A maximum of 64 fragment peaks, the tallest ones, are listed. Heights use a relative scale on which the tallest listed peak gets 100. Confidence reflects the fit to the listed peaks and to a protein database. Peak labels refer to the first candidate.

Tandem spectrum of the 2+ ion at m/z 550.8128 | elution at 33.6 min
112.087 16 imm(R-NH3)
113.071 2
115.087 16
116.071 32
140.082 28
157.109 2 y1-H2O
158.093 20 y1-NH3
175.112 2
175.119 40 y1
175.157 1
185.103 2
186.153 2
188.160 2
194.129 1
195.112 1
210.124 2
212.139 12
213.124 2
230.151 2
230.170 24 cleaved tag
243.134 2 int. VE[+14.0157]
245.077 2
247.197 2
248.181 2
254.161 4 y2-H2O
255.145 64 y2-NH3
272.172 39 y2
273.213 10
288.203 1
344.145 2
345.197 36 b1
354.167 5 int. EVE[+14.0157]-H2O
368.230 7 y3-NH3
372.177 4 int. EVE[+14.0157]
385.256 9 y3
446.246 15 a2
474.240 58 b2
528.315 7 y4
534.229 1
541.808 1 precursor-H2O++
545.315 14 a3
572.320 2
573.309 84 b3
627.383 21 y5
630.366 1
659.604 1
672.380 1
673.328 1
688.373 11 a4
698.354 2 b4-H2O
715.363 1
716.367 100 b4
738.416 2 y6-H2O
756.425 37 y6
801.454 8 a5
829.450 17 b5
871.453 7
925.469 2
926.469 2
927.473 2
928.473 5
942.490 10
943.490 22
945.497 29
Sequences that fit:
- [+229.1629]-DEVE[+14.0157]LPR 90%
Elemental formula: C45[13C]4H82N11[15N]O16 | Monoisotopic mass: 1099.6076 Da | Share of listed intensity explained: 75% | Species: Mus musculus | Order taken from the database: none

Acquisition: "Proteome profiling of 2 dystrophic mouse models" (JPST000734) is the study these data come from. In terms of species, the sample is from Mus musculus. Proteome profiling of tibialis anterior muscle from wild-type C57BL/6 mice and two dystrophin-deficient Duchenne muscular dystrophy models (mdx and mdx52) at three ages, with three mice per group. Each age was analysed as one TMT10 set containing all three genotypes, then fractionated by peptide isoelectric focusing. Sample conditions: strain: C57BL/6 background; material: tibialis anterior muscle; health: mixed: healthy and Duchenne muscular dystrophy models; time: 80 weeks of age; multiplexed genotypes: wild type, mdx, mdx52 (3 mice each); fraction: IEF fraction 32. The peptides result from digestion with trypsin. Instrument and fragmentation method: Q Exactive, HCD.